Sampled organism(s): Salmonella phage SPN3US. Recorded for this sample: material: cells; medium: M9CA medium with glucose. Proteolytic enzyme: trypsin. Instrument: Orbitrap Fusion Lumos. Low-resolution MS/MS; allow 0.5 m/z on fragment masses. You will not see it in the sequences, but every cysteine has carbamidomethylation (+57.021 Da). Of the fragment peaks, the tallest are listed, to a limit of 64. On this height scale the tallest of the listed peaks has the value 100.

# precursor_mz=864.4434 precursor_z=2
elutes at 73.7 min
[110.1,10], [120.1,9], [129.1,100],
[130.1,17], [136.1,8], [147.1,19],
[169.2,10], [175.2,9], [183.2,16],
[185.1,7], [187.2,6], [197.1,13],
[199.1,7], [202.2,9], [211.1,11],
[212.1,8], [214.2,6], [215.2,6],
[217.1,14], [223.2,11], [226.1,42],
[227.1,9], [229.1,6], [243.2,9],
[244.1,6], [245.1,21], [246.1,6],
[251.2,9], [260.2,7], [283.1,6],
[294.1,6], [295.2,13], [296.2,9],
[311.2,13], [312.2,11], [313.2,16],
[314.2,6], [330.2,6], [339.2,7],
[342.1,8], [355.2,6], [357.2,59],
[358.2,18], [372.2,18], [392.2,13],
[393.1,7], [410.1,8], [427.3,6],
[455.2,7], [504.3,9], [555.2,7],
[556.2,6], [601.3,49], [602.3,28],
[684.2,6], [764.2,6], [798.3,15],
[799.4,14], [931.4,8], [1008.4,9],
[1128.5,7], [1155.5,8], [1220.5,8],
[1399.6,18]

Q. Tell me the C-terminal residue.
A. K = lysine.

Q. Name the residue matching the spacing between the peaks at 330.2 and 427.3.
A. Observed difference: 97.1. Matching residue: proline (P). Residue mass: 97.1.

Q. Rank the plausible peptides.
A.
1. SNKPFFYQDPFPLK (prob. 0.99)

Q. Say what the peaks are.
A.
129.1  y1-H2O+
357.2  y3+
601.3  y5+
147.1  y1+
358.2  y3+ M+1
313.2  b3-NH3+
120.1  Imm-F
243.2  y2-NH3+
504.3  y4+
202.2  b2+
410.1  b4-NH3+
136.1  Imm-Y
260.2  y2+
185.1  b2-NH3+
339.2  y3-H2O+
330.2  b3+
427.3  b4+

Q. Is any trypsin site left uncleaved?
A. No.

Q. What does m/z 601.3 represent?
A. m/z 601.3 is due to y5+, that is, the last 5 residues (PFPLK), charge 1+.

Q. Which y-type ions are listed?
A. y1, y2, y3, y4 and y5.